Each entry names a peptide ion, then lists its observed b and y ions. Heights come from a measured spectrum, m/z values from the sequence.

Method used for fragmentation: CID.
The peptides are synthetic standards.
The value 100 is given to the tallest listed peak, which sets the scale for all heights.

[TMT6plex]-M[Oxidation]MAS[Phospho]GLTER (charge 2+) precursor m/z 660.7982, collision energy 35
[
• 288.161 = 5 y(5)^2
• 304.162 = 10 y(2)
• 371.660 = 3 y(6)^2
• 377.206 = 25 b(1)
• 405.209 = 28 y(3)
• 407.179 = 2 y(7)^2
• 472.699 = 19 y(8)^2
• 508.246 = 8 b(2)
• 518.293 = 11 y(4)
• 575.315 = 100 y(5)
• 742.313 = 8 y(6)
• 746.282 = 9 b(4)
• 803.303 = 4 b(5)
• 813.350 = 5 y(7)
• 916.387 = 23 b(6)
• 944.391 = 12 y(8)
• 1017.435 = 6 b(7)
• 1146.477 = 11 b(8)
]

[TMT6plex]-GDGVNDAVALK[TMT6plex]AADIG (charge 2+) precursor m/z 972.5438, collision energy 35
[
• 402.219 = 7 b(2)
• 459.240 = 1 b(3)
• 558.308 = 2 b(4)
• 579.358 = 2 y(10)^2
• 672.351 = 3 b(5)
• 743.427 = 1 y(13)^2
• 749.935 = 14 b(11)^2
• 771.938 = 3 y(14)^2
• 785.454 = 10 b(12)^2
• 787.378 = 19 b(6)
• 803.482 = 4 y(6)
• 820.972 = 8 b(13)^2
• 829.452 = 2 y(15)^2
• 858.415 = 5 b(7)
• 878.486 = 100 b(14)^2
• 916.567 = 3 y(7)
• 935.028 = 16 b(15)^2
• 957.484 = 4 b(8)
• 987.604 = 4 y(8)
• 1028.521 = 4 b(9)
• 1086.672 = 2 y(9)
• 1141.605 = 4 b(10)
• 1157.709 = 13 y(10)
• 1272.736 = 2 y(11)
• 1386.779 = 2 y(12)
• 1542.869 = 5 y(14)
]

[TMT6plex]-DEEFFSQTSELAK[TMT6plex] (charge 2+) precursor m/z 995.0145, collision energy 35
[
• 345.197 = 30 b(1)
• 376.276 = 45 y(1)
• 447.313 = 42 y(2)
• 474.240 = 35 b(2)
• 560.397 = 47 y(3)
• 603.282 = 79 b(3)
• 689.440 = 17 y(4)
• 750.351 = 78 b(4)
• 758.398 = 5 y(11)^2
• 776.472 = 49 y(5)
• 877.519 = 61 y(6)
• 897.419 = 83 b(5)
• 984.451 = 13 b(6)
• 1005.578 = 14 y(7)
• 1092.610 = 100 y(8)
• 1112.510 = 39 b(7)
• 1213.557 = 23 b(8)
• 1239.678 = 67 y(9)
• 1300.589 = 11 b(9)
• 1386.747 = 55 y(10)
• 1429.632 = 40 b(10)
• 1515.789 = 24 y(11)
• 1542.716 = 33 b(11)
• 1613.753 = 32 b(12)
• 1644.832 = 19 y(12)
]